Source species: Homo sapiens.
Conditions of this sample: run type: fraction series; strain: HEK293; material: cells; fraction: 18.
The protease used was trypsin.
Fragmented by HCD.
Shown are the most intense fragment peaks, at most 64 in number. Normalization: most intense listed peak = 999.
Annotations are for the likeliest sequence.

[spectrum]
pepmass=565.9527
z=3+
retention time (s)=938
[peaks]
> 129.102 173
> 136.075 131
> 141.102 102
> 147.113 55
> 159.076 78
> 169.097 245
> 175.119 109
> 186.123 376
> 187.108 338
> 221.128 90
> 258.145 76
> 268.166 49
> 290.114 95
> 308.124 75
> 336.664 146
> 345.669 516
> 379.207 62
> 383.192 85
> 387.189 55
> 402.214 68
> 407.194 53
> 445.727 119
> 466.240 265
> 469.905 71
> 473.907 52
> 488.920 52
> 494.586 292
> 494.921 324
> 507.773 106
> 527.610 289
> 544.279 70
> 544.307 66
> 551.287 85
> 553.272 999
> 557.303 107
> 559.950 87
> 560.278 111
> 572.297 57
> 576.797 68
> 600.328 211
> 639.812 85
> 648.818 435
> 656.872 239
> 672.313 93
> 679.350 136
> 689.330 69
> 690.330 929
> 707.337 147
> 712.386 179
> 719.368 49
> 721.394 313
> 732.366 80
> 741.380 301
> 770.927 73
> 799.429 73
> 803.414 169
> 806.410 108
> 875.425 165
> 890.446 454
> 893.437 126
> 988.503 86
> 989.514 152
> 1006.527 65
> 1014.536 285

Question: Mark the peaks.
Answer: 175.119 y1 +R, 379.207 y3 +GF, 466.240 y4 +S, 553.272 y5 +S, 690.330 y6 +H, 345.669 y6^2+, 803.414 y7 +I, 402.214 y7^2+, 890.446 y8 +S, 445.727 y8^2+, 989.514 y9 +V, 576.797 y10^2+ +Y, 648.818 y12^2+ +GS, 544.279 b5, 707.337 b6 +Y, 806.410 b7 +V, 893.437 b8 +S, 1006.527 b9 +I, 572.297 b10^2+ +H, 672.313 y6-H2O, 336.664 y6-H2O^2+, 639.812 y12-H2O^2+, 383.192 b3-NH3, 689.330 b6-H2O, 875.425 b8-H2O, 988.503 b9-H2O, 559.950 p-H2O^3+, 560.278 p-NH3^3+, 169.097 VS-H2O internal, 186.123 KG internal, 187.108 VS internal, 290.114 GSY-H2O internal, 308.124 GSY internal, 407.194 GSYV internal, 136.075 imm(Y)

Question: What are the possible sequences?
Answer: (+43.01)-DIKGSYVSIHSSGFR
Estimated confidence: 99%